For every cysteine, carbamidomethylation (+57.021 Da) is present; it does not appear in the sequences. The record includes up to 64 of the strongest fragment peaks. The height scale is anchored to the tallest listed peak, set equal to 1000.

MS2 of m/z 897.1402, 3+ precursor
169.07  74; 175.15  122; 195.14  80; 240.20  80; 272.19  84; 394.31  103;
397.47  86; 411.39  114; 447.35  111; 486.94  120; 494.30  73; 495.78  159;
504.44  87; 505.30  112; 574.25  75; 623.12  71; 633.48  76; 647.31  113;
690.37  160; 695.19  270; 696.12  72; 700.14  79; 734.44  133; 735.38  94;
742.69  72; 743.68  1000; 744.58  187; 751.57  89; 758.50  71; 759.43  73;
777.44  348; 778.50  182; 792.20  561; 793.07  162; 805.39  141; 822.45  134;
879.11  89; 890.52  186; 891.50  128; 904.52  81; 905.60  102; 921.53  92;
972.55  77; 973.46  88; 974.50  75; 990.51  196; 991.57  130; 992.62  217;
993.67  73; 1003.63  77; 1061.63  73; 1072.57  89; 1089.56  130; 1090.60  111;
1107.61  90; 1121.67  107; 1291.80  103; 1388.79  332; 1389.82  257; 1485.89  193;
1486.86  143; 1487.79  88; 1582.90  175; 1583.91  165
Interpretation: QQHQTQAVSVPPPGLESFSSLAKPR (prob. 99%)
Mods: none
Calculated mass: 2688.3984 Da
Error: +0.2 ppm
Matched intensity: 60%
Protein's organism: Mus musculus
Observed mass: 2688.399 Da
Ions assigned: 175.15: y1, 240.20: b2-NH3, 272.19: y2, 394.31: b3, 494.30: a4, 647.31: y19^3, 695.19: y13^2, 700.14: b13^2, 734.44: y14-H2O^2 or b6-NH3, 743.68: y14^2, 758.50: y7, 792.20: y15^2, 805.39: b7-NH3, 822.45: b7, 904.52: b8-NH3, 905.60: y8, 921.53: b8, 990.51: b9-H2O, 991.57: b9-H2O isotope, 992.62: y9, 993.67: y9 isotope, 1089.56: b10-H2O, 1107.61: b10, 1121.67: y10, 1291.80: y12, 1388.79: y13, 1389.82: y13 isotope, 1485.89: y14, 1486.86: y14 isotope, 1582.90: y15, 1583.91: y15 isotope

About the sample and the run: The sample was prepared from Mus musculus. The digesting enzyme was trypsin. Expect fragment mass errors of up to 0.5 m/z.